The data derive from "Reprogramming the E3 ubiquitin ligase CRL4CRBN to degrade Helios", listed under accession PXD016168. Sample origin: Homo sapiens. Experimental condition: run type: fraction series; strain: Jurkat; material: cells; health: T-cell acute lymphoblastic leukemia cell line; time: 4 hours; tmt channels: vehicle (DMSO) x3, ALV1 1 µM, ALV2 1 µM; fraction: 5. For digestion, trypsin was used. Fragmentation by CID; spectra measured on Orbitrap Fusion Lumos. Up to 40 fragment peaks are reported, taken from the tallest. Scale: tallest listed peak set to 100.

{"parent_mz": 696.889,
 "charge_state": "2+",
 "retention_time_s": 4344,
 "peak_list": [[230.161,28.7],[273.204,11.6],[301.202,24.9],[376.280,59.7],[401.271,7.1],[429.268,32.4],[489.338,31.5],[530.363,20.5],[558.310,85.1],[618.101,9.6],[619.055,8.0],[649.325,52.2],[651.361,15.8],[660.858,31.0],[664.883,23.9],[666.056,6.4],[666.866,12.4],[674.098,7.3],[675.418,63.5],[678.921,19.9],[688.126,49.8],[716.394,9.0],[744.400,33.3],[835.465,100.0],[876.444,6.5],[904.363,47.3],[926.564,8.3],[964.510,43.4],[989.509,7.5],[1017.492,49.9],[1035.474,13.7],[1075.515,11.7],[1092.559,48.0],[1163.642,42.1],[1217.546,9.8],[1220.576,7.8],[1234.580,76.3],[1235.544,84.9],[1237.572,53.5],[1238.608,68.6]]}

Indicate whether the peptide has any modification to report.
Yes. Mods: a TMT 6/10/11-plex tag on the N-terminus, carbamidomethylation on C5 and a TMT 6/10/11-plex tag on K7.

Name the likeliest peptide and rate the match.
1) (tmt)-AQEWC(cam)IK(tmt) (99%)

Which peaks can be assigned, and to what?
273.204: a(1) | 301.202: b(1) | 376.280: y(1) | 401.271: a(2) | 429.268: b(2) | 558.310: b(3) | 716.394: a(4) | 744.400: b(4) | 835.465: y(4) | 964.510: y(5) | 989.509: a(6) | 1017.492: b(6) | 1075.515: y(6)-17 | 1092.559: y(6)

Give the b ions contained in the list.
b1, b2, b3, b4 and b6.

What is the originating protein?
Alpha- and gamma-adaptin-binding protein p34 (AAGAB, Q6PD74), residues 127 to 133.

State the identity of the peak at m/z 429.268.
Peak m/z 429.268 -> b(2): the first 2 residues (AQ), charge 1+.